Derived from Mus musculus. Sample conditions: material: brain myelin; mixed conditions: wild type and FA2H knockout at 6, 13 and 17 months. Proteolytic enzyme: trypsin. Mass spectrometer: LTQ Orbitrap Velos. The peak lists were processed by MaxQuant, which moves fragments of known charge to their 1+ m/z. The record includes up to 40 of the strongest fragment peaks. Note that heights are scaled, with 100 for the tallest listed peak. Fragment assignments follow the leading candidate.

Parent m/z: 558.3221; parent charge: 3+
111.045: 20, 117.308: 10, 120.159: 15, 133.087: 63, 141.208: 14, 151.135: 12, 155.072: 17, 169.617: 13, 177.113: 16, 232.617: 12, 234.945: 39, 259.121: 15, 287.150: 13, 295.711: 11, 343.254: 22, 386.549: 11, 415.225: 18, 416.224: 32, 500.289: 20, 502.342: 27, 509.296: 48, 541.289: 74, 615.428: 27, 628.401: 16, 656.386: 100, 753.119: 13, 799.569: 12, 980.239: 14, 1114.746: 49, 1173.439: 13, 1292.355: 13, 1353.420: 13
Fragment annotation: 502.342 (y4); 615.428 (y5); 509.296 (y9^2+); 343.254 (b1); 656.386 (b4); 500.289 (y9-18^2+)
Best hit: [+229.1629]-LPSEPGM[+15.9949]TLLTIR
Probability: 90%
Close rivals: none found
Modifications: a TMT 6/10/11-plex tag on the N-terminus and oxidation on M7
Monoisotopic mass: 1671.9432 Da
Explained intensity: 31%
Bonds covered: 4 of 12
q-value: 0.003
Protein: Axin interactor, dorsalization-associated protein (Aida, Q8C4Q6)
Position in protein: 159-171
Taxon: Mus musculus
Neutral mass: 1671.944 Da
Residues the ladder does not order: P2-E4, P5-T8, L10-R13